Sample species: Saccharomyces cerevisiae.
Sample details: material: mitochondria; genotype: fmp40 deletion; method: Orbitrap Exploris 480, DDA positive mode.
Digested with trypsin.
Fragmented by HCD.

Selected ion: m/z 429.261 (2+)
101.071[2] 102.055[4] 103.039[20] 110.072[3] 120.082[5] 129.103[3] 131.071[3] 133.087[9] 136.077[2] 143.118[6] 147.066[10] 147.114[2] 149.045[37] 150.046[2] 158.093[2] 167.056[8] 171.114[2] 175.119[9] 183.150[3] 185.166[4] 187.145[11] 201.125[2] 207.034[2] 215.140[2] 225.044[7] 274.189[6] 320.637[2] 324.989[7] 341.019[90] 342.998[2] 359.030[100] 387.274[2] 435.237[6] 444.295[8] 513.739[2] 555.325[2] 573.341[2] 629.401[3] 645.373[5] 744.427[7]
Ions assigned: 102.055 [imm. E]; 158.093 [y1-NH3]; 175.119 [y1]; 201.125 [a2]; 387.274 [y3]; 629.401 [y5]; 744.427 [y6]
Putative peptide: IDELVLR (fairly high)
Formula: C38H68N10O12 | Calculated monoisotopic mass: 856.5018 Da | Matched intensity: 7% | Bonds covered: 4 of 6 | Protein: Protein PET111, mitochondrial (PET111, P08468) | Position in protein: 744-750 | Protein's organism: Saccharomyces cerevisiae | Measured neutral mass: 856.507 Da